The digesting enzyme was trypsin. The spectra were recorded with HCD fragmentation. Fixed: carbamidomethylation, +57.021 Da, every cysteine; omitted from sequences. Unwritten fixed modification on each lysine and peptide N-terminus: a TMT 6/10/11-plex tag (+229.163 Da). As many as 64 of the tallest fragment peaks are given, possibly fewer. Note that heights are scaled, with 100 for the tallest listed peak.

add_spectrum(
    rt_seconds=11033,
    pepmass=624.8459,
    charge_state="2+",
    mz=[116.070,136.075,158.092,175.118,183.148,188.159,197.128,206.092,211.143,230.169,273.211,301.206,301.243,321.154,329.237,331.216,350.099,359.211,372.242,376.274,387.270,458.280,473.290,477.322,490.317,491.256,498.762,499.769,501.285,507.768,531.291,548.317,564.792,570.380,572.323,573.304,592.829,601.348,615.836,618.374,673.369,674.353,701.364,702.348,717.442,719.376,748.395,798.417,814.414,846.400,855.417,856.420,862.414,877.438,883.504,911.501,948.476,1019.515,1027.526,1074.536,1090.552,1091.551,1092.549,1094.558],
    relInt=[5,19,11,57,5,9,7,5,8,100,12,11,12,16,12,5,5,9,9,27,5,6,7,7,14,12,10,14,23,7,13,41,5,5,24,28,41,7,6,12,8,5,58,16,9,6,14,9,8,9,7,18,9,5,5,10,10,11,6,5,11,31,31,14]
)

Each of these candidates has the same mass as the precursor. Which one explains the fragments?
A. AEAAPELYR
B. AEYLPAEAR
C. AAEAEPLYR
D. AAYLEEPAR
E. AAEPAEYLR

AAEAEPLYR, labeled C.

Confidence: firm
Annotated peaks: 175.118 [y1+], 548.317 [y4+], 748.395 [y6+], 877.438 [y7+], 948.476 [y8+], 301.206 [b1+], 372.242 [b2+], 501.285 [b3+], 572.323 [b4+], 701.364 [b5+], 798.417 [b6+], 911.501 [b7+], 158.092 [y1-NH3+], 321.154 [y2-NH3+], 531.291 [y4-NH3+], 273.211 [a1+], 473.290 [a3+], 673.369 [a5+], 883.504 [a7+], 615.836 [prec-H2O++], 136.075 [immonium Y], 230.169 [cleaved tag]